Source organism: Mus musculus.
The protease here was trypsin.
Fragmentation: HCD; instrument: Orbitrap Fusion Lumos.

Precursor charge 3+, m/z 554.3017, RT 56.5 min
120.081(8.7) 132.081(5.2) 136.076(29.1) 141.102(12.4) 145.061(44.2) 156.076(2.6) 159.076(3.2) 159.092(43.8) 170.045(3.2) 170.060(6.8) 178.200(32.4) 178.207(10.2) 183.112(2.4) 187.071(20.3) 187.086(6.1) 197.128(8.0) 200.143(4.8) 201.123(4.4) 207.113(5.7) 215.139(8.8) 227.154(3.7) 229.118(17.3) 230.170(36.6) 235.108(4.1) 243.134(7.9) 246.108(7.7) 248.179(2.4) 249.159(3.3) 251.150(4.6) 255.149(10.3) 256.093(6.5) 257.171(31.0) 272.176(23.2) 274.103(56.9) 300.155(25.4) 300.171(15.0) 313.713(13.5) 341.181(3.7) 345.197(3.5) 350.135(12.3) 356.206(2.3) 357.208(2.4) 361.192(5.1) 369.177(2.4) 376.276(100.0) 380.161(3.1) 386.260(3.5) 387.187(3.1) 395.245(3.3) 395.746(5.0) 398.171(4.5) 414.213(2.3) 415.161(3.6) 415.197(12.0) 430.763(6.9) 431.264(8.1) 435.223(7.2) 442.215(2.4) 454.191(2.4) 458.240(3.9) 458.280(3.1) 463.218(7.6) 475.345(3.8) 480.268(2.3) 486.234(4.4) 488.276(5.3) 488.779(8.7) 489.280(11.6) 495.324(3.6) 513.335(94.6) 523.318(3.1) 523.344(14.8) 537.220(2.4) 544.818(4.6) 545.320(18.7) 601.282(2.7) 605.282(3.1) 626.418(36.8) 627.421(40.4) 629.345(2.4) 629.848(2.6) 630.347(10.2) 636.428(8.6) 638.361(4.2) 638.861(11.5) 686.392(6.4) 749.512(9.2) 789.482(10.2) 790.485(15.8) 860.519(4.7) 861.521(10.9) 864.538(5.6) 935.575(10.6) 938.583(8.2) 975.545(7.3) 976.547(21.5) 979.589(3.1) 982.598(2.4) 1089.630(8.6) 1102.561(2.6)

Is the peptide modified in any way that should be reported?
Yes. On the peptide: a TMT 6/10/11-plex tag on K12.

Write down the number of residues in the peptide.
Number of residues: 12.

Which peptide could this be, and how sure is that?
SGELWLDAYLHK[+229.1629], secure

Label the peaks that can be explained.
376.276 → y1+
513.335 → y2+
257.171 → y2++
626.418 → y3+
313.713 → y3++
789.482 → y4+
395.245 → y4++
860.519 → y5+
430.763 → y5++
975.545 → y6+
488.276 → y6++
544.818 → y7++
145.061 → b2+
274.103 → b3+
387.187 → b4+
495.324 → y2-H2O+
629.345 → y8-NH3++
256.093 → b3-H2O+
369.177 → b4-H2O+
246.108 → a3+
159.076 → int. GE-CO
187.071 → int. GE
201.123 → int. LD-CO
207.113 → int. AY-CO
215.139 → int. EL-CO
229.118 → int. LD
235.108 → int. AY
243.134 → int. EL
251.150 → int. LH
272.176 → int. LW-CO
300.155 → int. GEL
300.171 → int. LW
350.135 → int. DAY
414.213 → int. YLH
415.197 → int. WLD
463.218 → int. LDAY
486.234 → int. GELW
136.076 → Y immonium
159.092 → W immonium
230.170 → tag ion
629.848 → y8-NH3++ isotope

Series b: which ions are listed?
b2, b3 and b4.

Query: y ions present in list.
y1, y2, y3, y4, y5, y6 and y7.